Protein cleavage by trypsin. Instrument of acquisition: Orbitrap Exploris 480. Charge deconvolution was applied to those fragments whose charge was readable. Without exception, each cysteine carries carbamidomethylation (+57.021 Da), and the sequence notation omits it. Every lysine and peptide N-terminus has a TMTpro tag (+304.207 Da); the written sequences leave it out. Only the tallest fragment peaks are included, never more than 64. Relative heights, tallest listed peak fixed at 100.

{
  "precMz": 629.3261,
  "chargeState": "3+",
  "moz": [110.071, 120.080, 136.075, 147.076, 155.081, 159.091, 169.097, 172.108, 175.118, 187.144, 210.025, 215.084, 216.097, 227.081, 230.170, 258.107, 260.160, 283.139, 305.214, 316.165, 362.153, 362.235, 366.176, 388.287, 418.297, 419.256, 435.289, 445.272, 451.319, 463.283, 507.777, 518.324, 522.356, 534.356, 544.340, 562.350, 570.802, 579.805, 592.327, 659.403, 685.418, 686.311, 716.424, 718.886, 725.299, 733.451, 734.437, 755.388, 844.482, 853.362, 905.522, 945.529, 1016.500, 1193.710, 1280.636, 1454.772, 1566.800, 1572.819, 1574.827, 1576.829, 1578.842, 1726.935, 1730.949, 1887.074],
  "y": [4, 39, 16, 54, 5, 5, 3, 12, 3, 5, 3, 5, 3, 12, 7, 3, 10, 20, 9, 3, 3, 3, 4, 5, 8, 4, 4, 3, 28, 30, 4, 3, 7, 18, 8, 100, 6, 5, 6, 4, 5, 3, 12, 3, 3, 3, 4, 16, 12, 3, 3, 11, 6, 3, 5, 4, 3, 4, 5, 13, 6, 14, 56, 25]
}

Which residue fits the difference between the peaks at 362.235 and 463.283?
The gap is 101.048, which matches threonine (T), residue mass 101.048.

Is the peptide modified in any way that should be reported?
Modifications to report: none.

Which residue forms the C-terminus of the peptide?
Q, glutamine.

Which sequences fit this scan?
GTVPGQTSSGAFMTLQ, 99%

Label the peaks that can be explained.
imm(F) 120.080 | y1 147.076 | int. PG 155.081 | int. SGA 216.097 | y2 260.160 | int. PGQ 283.139 | cleaved tag 305.214 | b1 362.235 | a2 435.289 | b2-H2O 445.272 | b2 463.283 | a3 534.356 | b3-H2O 544.340 | b3 562.350 | b4 659.403 | b5 716.424 | b6 844.482 | b7 945.529

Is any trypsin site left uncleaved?
The peptide contains none.